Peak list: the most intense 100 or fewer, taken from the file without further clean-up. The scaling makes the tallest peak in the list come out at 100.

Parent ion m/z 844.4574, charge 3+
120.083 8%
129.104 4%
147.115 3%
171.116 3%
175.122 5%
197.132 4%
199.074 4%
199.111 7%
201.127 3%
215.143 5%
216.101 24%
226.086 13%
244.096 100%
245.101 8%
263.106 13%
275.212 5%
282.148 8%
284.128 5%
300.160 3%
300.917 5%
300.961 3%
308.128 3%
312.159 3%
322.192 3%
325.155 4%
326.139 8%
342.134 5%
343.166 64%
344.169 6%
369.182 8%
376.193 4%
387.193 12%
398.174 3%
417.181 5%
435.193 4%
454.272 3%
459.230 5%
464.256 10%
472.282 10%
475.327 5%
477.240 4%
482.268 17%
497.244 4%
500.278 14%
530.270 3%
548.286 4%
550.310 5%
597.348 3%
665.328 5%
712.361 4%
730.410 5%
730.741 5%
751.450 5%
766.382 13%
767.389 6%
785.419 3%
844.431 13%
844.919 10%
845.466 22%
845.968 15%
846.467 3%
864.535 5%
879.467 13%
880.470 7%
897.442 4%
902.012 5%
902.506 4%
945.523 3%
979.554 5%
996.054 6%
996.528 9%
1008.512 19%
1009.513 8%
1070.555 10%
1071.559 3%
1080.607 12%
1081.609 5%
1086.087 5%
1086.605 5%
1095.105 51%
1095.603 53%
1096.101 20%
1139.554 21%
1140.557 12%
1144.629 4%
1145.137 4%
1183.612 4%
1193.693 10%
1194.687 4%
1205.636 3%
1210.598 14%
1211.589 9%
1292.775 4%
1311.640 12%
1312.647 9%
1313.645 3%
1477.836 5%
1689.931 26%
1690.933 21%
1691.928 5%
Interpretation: NEVPTTSLPDGQVITDIFESIKK [high]
Mods: none; Calculated mass: 2530.3166 Da; Error: +13.3 ppm; Matched intensity: 61%; Bonds covered: 16 of 22
Assignments: 120.083 (imm. F), 129.104 (y1-H2O), 147.115 (y1), 171.116 (PT-CO internal), 197.132 (VP internal), 199.111 (PT internal), 201.127 (SL internal), 215.143 (IT internal), 216.101 (a2), 226.086 (b2-H2O), 244.096 (b2), 245.101 (b2 isotope), 275.212 (y2), 282.148 (PTT-H2O internal), 300.160 (PTT internal), 325.155 (b3-H2O), 326.139 (b3-NH3), 343.166 (b3), 344.169 (b3 isotope), 376.193 (DIF internal), 387.193 (PTTS internal), 398.174 (PDGQ internal), 475.327 (y4), 477.240 (TDIF internal), 497.244 (PDGQV internal), 500.278 (PTTSL internal), 597.348 (y10^2), 730.410 (y13-H2O^2), 751.450 (y6), 864.535 (y7), 902.012 (y16^2), 902.506 (y16^2 isotope), 945.523 (y17^2), 979.554 (y8), 996.054 (y18^2), 1080.607 (y9), 1081.609 (y9 isotope), 1086.087 (y20-H2O^2), 1086.605 (y20-NH3^2), 1095.105 (y20^2), 1095.603 (y20^2 isotope), 1096.101 (y20^2 2nd isotope), 1144.629 (y21^2), 1145.137 (y21^2 isotope), 1193.693 (y10), 1194.687 (y10 isotope), 1292.775 (y11), 1477.836 (y13), 1689.931 (y15), 1690.933 (y15 isotope), 1691.928 (y15 2nd isotope)

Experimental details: The digest was prepared with trypsin. Instrument: Q Exactive HF-X (fragmentation by HCD).